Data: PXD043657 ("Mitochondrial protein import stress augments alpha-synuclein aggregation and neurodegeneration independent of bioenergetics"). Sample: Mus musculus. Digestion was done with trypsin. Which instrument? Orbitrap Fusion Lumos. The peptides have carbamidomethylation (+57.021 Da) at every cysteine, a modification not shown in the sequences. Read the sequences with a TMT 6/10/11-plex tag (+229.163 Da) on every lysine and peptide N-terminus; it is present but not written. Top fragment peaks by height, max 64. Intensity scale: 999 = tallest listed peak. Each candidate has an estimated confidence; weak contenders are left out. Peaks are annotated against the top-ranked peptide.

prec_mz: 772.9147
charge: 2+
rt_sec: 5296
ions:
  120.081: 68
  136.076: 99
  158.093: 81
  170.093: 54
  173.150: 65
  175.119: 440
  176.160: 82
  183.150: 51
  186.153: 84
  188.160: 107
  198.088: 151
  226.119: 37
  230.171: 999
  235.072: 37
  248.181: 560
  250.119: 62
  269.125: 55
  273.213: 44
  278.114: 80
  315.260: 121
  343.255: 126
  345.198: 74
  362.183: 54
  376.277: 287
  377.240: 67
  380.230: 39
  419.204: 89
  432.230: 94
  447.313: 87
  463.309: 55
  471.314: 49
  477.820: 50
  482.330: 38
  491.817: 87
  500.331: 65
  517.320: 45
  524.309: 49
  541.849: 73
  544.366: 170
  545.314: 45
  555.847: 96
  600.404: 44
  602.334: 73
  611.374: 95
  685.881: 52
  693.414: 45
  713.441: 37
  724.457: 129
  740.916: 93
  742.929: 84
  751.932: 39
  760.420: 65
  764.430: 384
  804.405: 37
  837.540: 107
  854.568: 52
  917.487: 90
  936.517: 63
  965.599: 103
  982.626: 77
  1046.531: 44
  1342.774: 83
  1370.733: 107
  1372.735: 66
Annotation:
120.081: immonium F
230.171: whole tag
345.198: b1
376.277: y1
432.230: b2
463.309: y2
517.320: a3
545.314: b3
602.334: b4
693.414: y4-CH4SO
740.916: prec-CH4SO++
936.517: y6-CH4SO
Rank 1: DSIGWM[Oxidation]FSK
Estimated confidence: fairly confident, 90%
Molecular formula: C65[13C]8H111N13[15N]2O19S | Explained intensity: 28% | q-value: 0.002 | From protein: Testican-2 (Spock2, Q9ER58) | Organism: Mus musculus | Neutral mass: 1543.815 Da